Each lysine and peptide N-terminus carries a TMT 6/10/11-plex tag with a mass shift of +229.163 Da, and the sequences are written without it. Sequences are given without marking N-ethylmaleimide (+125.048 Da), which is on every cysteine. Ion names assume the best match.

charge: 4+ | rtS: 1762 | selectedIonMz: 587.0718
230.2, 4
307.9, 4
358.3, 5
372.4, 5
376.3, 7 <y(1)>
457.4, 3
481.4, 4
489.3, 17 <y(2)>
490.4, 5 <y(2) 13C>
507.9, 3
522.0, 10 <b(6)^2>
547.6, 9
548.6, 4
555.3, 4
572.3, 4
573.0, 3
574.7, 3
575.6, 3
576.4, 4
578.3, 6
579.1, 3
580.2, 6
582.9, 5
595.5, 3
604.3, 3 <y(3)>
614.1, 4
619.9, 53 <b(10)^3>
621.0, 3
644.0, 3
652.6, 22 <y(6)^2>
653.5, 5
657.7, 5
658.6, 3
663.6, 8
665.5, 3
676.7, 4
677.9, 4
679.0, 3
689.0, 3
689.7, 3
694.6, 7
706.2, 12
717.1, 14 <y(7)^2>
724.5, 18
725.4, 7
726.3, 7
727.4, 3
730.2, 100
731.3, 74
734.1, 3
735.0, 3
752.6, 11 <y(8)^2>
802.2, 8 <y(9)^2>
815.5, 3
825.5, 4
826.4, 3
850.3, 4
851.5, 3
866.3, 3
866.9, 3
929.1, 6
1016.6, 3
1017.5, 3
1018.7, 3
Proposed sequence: CREVAENCKDIK
Reliability: confident, 99%
Formula: C92[13C]12H172N23[15N]3O30S2; Mass error: +4.0 ppm; Share of listed intensity explained: 27%; Bond coverage: 7 of 11; Taxon: Mus musculus; Precursor neutral mass: 2344.258 Da; Residues whose order the peaks leave open: C1-E3, N7-K9

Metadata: The sample under study is from Mus musculus. The study developed a mass spectrometric method to detect selenium incorporated into proteins in place of sulfur, focusing on thermogenic adipose tissue in mice. It examined facultative selenocysteine incorporation at cysteine sites such as UCP1 C253 and the effect of dietary selenium supplementation. The sample was digested using trypsin. Fragment spectra were generated by CID and measured on LTQ Orbitrap Velos. Fragment m/z values are accurate only to about 0.5.